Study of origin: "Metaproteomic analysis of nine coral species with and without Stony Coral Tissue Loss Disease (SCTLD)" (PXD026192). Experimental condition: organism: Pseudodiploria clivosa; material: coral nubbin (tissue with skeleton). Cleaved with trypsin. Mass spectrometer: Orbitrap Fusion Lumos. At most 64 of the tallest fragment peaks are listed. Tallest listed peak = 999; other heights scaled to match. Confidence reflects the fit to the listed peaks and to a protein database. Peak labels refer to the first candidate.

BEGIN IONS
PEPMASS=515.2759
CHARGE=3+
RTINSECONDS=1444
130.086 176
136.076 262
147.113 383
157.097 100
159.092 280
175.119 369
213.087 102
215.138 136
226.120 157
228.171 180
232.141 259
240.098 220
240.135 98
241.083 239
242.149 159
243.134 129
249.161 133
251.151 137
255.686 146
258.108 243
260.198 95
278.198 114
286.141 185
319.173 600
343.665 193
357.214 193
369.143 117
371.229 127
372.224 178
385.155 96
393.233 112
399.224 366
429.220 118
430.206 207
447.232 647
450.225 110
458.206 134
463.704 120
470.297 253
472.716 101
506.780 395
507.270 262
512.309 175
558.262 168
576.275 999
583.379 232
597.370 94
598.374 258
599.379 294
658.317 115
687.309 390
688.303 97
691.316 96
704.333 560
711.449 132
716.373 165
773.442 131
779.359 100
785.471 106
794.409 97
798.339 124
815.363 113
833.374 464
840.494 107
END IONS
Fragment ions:
- 175.119: y1
- 232.141: y2
- 319.173: y3
- 447.232: y4
- 576.275: y5
- 704.333: y6
- 833.374: y7
- 228.171: b2
- 357.214: b3
- 470.297: b4
- 583.379: b5
- 429.220: y4-H2O
- 430.206: y4-NH3
- 558.262: y5-H2O
- 687.309: y6-NH3
- 343.665: y6-H2O++
- 815.363: y7-H2O
- 215.138: internal-EI-CO
- 240.098: internal-QE-H2O
- 242.149: internal-LQ
- 243.134: internal-EI
- 258.108: internal-QE
- 371.229: internal-KEI
Interpretation: VKEILQEQEQSGR
Assignment confidence: near certain, 99%
Competing matches: none close
Mods: none
Elemental formula: C64H110N20O24
Theoretical neutral mass: 1542.8002 Da
Mass error: +3.7 ppm
Share of listed intensity explained: 51%
Neutral mass: 1542.806 Da
Order not shown by the fragments: V1-K2